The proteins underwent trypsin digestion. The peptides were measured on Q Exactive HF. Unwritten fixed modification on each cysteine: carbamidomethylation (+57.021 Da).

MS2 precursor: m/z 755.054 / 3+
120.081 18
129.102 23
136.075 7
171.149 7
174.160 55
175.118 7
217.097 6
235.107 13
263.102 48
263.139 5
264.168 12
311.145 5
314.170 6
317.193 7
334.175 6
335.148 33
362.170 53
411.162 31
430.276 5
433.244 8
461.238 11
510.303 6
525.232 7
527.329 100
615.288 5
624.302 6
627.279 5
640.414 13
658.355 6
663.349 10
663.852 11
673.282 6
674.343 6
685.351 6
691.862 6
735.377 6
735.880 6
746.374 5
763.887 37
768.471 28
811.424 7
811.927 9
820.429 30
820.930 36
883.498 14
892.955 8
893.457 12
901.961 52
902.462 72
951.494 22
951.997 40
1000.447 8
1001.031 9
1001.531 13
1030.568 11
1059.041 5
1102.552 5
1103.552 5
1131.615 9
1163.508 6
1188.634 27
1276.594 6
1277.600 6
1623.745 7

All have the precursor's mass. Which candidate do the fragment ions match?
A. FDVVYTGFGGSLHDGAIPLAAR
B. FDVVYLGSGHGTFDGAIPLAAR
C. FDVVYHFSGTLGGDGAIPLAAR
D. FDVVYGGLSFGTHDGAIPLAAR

B, i.e. FDVVYLGSGHGTFDGAIPLAAR. Per candidate, the matched b and y ions number 17 for A, 24 for B, 17 for C and 18 for D.

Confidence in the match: 99%
Fragment ions:
ion	m/z
F immonium	120.081
Y immonium	136.075
y1	175.118
a2	235.107
b2	263.102
internal VY	263.139
y5 2+	264.168
internal DVV	314.170
y3	317.193
a3	334.175
b3	362.170
y4	430.276
y9-H2O 2+	433.244
b4	461.238
y5-NH3	510.303
y5	527.329
b5	624.302
y6	640.414
y13 2+	663.349
y13 2+ isotope	663.852
y14 2+	691.862
y15 2+	735.377
y15 2+ isotope	735.880
y16 2+	763.887
y8	768.471
y17-H2O 2+	811.424
y17-H2O 2+ isotope	811.927
y17 2+	820.429
y17 2+ isotope	820.930
y9	883.498
y18-H2O 2+	892.955
y18-H2O 2+ isotope	893.457
y18 2+	901.961
y18 2+ isotope	902.462
y19 2+	951.494
y19 2+ isotope	951.997
y20 2+	1001.031
y20 2+ isotope	1001.531
y10	1030.568
y11	1131.615
y12	1188.634
b16	1623.745